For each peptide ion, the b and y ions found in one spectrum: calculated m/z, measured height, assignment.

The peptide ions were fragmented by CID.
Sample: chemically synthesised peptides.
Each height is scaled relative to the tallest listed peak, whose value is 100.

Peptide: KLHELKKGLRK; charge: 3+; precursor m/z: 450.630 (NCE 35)
147.113 2 y1
190.126 1 b3^2
208.653 1 y3^2
237.163 1 y4^2
242.186 4 b2
301.211 10 y5^2
303.214 7 y2
311.190 2 b5^2
375.237 11 b6^2
379.245 3 b3
416.298 6 y3
421.800 40 y7^2
439.285 40 b7^2
473.319 24 y4
486.322 4 y8^2
508.288 18 b4
524.337 7 b9^2
554.851 39 y9^2
601.414 20 y5
602.388 18 b10^2
611.393 100 y10^2
621.372 4 b5
729.509 1 y6
749.467 3 b6
842.593 2 y7
971.636 1 y8

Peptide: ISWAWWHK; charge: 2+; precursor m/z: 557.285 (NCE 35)
201.123 7 b2
284.172 6 y2
328.669 1 y4^2
364.187 1 y5^2
387.203 4 b3
457.227 100 y6^2
458.240 9 b4
470.251 18 y3
484.232 3 b7^2
500.743 70 y7^2
644.319 4 b5
656.330 43 y4
727.367 42 y5
830.398 2 b6
913.447 41 y6
967.457 13 b7
1000.479 12 y7

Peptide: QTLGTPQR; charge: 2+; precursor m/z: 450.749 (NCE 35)
175.119 3 y1
230.114 9 b2
251.143 1 y4^2
303.178 1 y2
336.195 12 y6^2
343.198 3 b3
386.719 1 y7^2
400.219 100 b4
400.230 100 y3
501.267 11 b5
501.278 11 y4
558.299 27 y5
598.320 1 b6
671.383 18 y6
726.378 1 b7
772.431 1 y7

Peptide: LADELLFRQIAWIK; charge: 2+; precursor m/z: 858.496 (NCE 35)
260.197 12 y2
300.155 5 b3
429.198 7 b4
446.276 27 y3
479.771 2 b8^2
517.313 31 y4
531.316 1 y8^2
542.282 8 b5
543.801 8 b9^2
587.858 2 y9^2
600.343 10 b10^2
630.397 7 y5
635.861 14 b11^2
644.400 18 y10^2
655.366 8 b6
708.922 85 y11^2
728.901 41 b12^2
758.456 8 y6
766.435 15 y12^2
785.443 16 b13^2
802.435 12 b7
914.557 15 y7
958.536 15 b8
1061.625 24 y8
1086.594 25 b9
1174.709 14 y9
1199.678 57 b10
1270.715 100 b11
1287.794 5 y10
1416.836 1 y11
1456.795 69 b12
1531.863 1 y12
1569.879 38 b13
1602.900 1 y13

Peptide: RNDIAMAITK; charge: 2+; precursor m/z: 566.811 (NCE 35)
248.160 30 y2
271.151 1 b2
282.165 1 y5^2
285.653 1 b5^2
351.174 3 b6^2
361.245 8 y3
374.225 1 y7^2
386.178 34 b3
386.692 34 b7^2
432.282 10 y4
443.234 4 b8^2
493.758 30 b9^2
499.262 6 b4
563.322 1 y5
570.299 4 b5
634.359 7 y6
701.340 27 b6
747.443 28 y7
772.377 61 b7
862.470 3 y8
885.461 100 b8
976.513 3 y9
986.509 36 b9

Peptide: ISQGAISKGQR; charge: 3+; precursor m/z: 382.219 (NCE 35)
152.092 1 y2^2
175.119 3 y1
180.603 1 y3^2
201.123 100 b2
303.178 2 y2
329.182 6 b3
386.203 1 b4
393.229 1 b8^2
457.241 5 b5
485.769 2 b10^2
488.294 4 y4
570.325 2 b6
575.326 13 y5
657.357 1 b7
688.410 4 y6
759.447 1 y7
785.452 1 b8
816.469 3 y8
842.473 1 b9

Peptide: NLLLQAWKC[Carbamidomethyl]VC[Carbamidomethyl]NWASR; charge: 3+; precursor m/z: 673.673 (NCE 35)
228.134 5 b2
260.137 3 y4^2
262.151 5 y2
317.159 2 y5^2
333.188 7 y3
341.218 13 b3
397.174 6 y6^2
446.708 6 y7^2
454.302 7 b4
484.290 5 b8^2
519.267 8 y4
526.724 10 y8^2
564.305 19 b9^2
582.361 7 b5
613.839 12 b10^2
633.310 24 y5
653.398 20 b6
683.811 8 y10^2
693.855 11 b11^2
719.329 25 y11^2
750.876 14 b12^2
783.359 27 y12^2
793.341 29 y6
839.901 46 y13^2
843.916 18 b13^2
879.434 22 b14^2
892.409 10 y7
896.443 100 y14^2
952.985 8 y15^2
967.572 4 b8
1052.440 3 y8
1127.603 6 b9
1180.535 1 y9
1226.671 2 b10
1386.702 1 b11
1565.710 1 y12

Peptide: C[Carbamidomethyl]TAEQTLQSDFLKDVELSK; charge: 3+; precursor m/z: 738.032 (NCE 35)
234.145 3 y2
238.639 1 y4^2
262.086 5 b2
288.174 1 y5^2
333.123 4 b3
347.229 3 y3
409.735 1 y7^2
462.165 4 b4
466.277 1 y8^2
476.271 1 y4
539.811 5 y9^2
575.340 3 y5
590.224 3 b5
597.324 3 y10^2
640.840 9 y11^2
690.367 7 y6
691.272 3 b6
704.870 12 y12^2
761.412 20 y13^2
761.864 20 b13^2
804.356 1 b7
811.935 33 y14^2
818.462 3 y7
819.377 3 b14^2
868.912 4 b15^2
875.965 32 y15^2
931.546 10 y8
932.414 6 b8
933.433 4 b16^2
940.486 38 y16^2
976.005 100 y17^2
989.975 2 b17^2
1019.446 1 b9
1026.528 8 y18^2
1033.491 3 b18^2
1078.614 1 y9
1134.473 1 b10
1193.641 1 y10
1280.673 1 y11
1281.542 1 b11
1394.626 1 b12
1408.732 1 y12
1522.721 1 b13
1736.816 1 b15
1865.859 1 b16

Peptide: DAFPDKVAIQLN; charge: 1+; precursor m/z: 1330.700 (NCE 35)
431.193 1 b4
487.287 1 y4
546.219 1 b5
558.325 1 y5
657.393 2 y6
674.314 7 b6
773.383 47 b7
785.488 14 y7
844.420 31 b8
900.515 2 y8
957.504 65 b9
997.568 39 y9
1085.563 38 b10
1144.636 15 y10
1198.647 100 b11
1215.673 56 y11

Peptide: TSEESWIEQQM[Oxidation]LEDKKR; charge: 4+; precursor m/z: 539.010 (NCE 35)
175.119 1 y1
189.087 5 b2
216.158 3 y3^2
273.672 1 y4^2
303.214 1 y2
312.504 1 y7^3
318.130 1 b3
338.193 2 y5^2
355.190 2 y8^3
394.735 3 y6^2
397.877 4 y9^3
431.309 2 y3
440.891 9 y10^3
447.172 3 b4
468.253 6 y7^2
478.585 22 y11^3
532.282 2 y8^2
540.612 1 y12^3
546.336 1 y4
569.623 11 y13^3
596.311 23 y9^2
655.651 77 y15^3
660.832 100 y10^2
675.378 2 y5
684.662 37 y16^3
717.375 27 y11^2
720.284 15 b6
788.462 1 y6
810.414 4 y12^2
833.368 5 b7
853.930 6 y13^2
918.451 2 y14^2
925.909 1 b15^2
935.498 1 y7
962.410 1 b8
989.957 1 b16^2
1026.489 1 y16^2
1063.556 1 y8
1090.469 1 b9
1218.527 1 b10
1365.563 1 b11
1478.647 1 b12

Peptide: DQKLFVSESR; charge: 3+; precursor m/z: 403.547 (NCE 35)
131.579 1 y2^2
175.119 1 y1
186.598 1 b3^2
196.100 1 y3^2
239.616 28 y4^2
243.140 1 b4^2
244.093 11 b2
262.151 19 y2
289.151 15 y5^2
316.674 6 b5^2
362.685 3 y6^2
366.208 35 b6^2
372.188 3 b3
391.194 22 y3
409.724 2 b7^2
419.227 2 y7^2
474.245 10 b8^2
478.226 100 y4
483.274 45 y8^2
485.272 5 b4
517.761 1 b9^2
547.304 1 y9^2
577.294 13 y5
632.340 28 b5
724.362 1 y6
731.409 11 b6
818.441 1 b7
837.446 1 y7
947.483 1 b8